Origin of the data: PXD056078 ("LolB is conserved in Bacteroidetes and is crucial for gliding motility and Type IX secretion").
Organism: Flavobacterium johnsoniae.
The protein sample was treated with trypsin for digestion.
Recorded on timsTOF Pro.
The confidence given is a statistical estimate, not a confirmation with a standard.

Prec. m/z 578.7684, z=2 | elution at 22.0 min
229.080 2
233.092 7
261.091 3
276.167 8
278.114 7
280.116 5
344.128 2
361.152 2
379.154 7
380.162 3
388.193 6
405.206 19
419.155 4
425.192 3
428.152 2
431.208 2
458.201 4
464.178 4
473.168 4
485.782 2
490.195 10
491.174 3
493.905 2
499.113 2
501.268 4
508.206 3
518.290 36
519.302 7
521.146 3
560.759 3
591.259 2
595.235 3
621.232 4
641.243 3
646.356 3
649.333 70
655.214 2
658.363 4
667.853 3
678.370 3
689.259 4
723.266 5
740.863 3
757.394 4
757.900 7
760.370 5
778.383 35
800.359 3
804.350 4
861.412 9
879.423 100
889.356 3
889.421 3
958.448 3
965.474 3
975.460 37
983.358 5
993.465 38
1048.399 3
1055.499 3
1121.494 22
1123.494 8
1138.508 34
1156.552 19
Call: YNTEMIETR
Probability correct: 99%
Alternative assignments: none found
Modified residues: none
Mass error: -0.7 ppm
Matched intensity: 64%
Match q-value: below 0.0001
Precursor neutral mass: 1155.522 Da
Residues whose order the peaks leave open: T8-R9
Peak assignments: y7 = 879.423, y5 = 649.333, y8 = 993.465, y8-H2O = 975.460, y4 = 518.290, y6 = 778.383, y3 = 405.206, b4-H2O = 490.195, y7-H2O = 861.412, y2 = 276.167, b3 = 379.154, b2 = 278.114, y6-H2O = 760.370, b5-H2O = 621.232, y4-NH3 = 501.268, b4 = 508.206, b4-NH3 = 491.174, b2-NH3 = 261.091, y7-H2O^2 = 431.208, b3-H2O = 361.152